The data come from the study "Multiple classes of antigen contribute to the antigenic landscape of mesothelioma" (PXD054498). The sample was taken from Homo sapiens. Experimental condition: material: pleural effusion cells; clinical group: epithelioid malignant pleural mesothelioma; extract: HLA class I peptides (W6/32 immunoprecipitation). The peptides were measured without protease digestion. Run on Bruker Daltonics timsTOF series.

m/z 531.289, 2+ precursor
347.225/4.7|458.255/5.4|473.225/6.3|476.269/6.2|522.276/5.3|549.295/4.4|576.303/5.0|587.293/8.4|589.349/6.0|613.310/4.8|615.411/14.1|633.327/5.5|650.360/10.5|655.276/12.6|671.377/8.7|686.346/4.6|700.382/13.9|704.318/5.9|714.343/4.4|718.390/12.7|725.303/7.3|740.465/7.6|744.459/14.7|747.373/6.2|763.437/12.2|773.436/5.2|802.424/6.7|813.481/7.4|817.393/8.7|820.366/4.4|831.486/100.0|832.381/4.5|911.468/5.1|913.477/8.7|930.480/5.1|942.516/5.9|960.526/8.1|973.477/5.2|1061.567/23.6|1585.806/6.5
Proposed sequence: TELEIEKSL (almost certain, 99%)
Calculated mass: 1060.5652 Da; Intensity explained: 54%; Backbone bonds with an ion: 7 of 8; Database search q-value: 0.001; Organism: Homo sapiens
Ion assignments: y3 at 347.225; y4 at 476.269; y5 at 589.349; y6 at 718.390; y7 at 831.486; y8 at 960.526; b4 at 473.225; b8 at 930.480; y4-H2O at 458.255; y6-H2O at 700.382; y7-H2O at 813.481; y8-H2O at 942.516; b8-NH3 at 913.477; precursor-H2O 2+ at 522.276; precursor at 1061.567